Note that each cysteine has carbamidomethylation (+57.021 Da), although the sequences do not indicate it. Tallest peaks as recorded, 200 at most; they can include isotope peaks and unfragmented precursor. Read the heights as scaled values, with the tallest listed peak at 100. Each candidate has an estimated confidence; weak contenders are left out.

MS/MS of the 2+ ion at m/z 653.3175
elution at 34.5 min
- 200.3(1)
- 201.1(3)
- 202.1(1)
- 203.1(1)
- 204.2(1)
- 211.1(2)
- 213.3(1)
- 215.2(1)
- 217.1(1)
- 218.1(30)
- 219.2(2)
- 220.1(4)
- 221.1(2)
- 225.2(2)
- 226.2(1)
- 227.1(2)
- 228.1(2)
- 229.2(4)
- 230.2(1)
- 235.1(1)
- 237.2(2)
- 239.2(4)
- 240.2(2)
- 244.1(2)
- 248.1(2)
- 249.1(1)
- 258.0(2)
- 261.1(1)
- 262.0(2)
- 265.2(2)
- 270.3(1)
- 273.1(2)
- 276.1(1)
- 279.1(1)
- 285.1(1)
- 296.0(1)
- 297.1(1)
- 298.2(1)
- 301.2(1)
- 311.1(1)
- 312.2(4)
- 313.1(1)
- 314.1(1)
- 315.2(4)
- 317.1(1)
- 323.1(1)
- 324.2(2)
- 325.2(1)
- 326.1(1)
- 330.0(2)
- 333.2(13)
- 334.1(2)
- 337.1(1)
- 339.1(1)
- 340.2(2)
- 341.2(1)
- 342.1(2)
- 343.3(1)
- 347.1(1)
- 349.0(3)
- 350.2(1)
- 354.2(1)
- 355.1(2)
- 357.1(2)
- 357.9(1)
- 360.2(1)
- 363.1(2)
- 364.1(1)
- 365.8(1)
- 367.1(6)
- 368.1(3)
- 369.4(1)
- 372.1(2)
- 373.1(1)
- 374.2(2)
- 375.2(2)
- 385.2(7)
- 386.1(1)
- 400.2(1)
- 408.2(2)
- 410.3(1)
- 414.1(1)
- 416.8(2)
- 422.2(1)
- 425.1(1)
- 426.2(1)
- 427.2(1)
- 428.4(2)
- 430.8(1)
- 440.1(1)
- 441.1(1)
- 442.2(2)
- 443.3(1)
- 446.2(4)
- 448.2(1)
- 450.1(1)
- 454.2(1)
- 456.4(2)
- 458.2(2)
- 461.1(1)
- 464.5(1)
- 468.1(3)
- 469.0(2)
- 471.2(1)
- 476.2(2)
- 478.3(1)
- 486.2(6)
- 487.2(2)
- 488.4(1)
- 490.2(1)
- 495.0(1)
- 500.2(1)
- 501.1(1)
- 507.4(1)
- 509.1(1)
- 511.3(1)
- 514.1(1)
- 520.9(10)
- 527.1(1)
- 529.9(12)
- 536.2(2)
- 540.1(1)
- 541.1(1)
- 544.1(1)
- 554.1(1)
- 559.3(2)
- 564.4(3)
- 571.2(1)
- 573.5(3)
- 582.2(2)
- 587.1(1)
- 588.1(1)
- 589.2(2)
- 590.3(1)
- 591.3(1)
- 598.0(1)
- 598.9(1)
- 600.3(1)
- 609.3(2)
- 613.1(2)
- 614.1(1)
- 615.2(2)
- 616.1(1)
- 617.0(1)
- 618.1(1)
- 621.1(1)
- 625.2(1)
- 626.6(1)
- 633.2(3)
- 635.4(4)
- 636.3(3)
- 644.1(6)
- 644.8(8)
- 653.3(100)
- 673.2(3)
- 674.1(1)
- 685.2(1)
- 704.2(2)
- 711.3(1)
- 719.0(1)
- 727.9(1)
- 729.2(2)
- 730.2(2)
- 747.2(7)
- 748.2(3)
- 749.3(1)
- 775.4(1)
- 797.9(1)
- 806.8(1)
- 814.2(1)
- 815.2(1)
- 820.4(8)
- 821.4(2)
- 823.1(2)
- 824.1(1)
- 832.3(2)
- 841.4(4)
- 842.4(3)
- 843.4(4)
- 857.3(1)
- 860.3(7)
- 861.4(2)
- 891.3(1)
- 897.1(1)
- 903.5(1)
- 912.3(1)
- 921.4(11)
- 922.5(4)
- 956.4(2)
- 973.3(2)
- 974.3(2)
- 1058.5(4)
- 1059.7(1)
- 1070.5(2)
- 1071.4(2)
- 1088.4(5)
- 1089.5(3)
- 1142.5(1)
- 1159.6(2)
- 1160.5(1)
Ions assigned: 201.1 (y2-NH3), 218.1 (y2), 220.1 (a2), 248.1 (b2), 315.2 (y3-H2O), 333.2 (y3), 357.1 (a3), 367.1 (b3-H2O), 385.2 (b3), 386.1 (b3 isotope), 446.2 (y4), 468.1 (b4-H2O), 486.2 (b4), 487.2 (b4 isotope), 520.9 (y9-H2O^2+), 529.9 (y9^2+), 559.3 (y5), 573.5 (y10^2+), 615.2 (b5-H2O), 616.1 (b5-H2O isotope), 633.2 (b5), 644.1 (precursor-H2O^2+), 729.2 (b6-H2O), 747.2 (b6), 748.2 (b6 isotope), 820.4 (y7), 821.4 (y7 isotope), 843.4 (b7-NH3), 860.3 (b7), 861.4 (b7 isotope), 921.4 (y8), 922.5 (y8 isotope), 956.4 (b8-NH3), 1058.5 (y9), 1059.7 (y9 isotope), 1070.5 (b9-H2O), 1071.4 (b9-NH3), 1088.4 (b9), 1089.5 (b9 isotope), 1159.6 (b10), 1160.5 (b10 isotope)
Proposed peptides: {"CSHTFNLLDAK": 0.99}
Modified residues: only the fixed ones
Molecular formula: C56H88N16O18S
Error: +1.6 ppm
Backbone bonds with an ion: 10 of 10
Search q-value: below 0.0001
Protein: Glycine--tRNA ligase alpha subunit (glyQ, P54380)
Location: 239-249
Protein's organism: Bacillus subtilis
Measured neutral mass: 1304.620 Da

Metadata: Material from Bacillus subtilis subsp. subtilis NCIB 3610 = ATCC 6051 = DSM 10 was analysed. Conditions of this sample: strain: NCIB 3610; material: pellicle biofilm cells; time: 32 h. The protein sample was treated with trypsin for digestion. These are HCD spectra. Fragment m/z values are accurate only to about 0.5.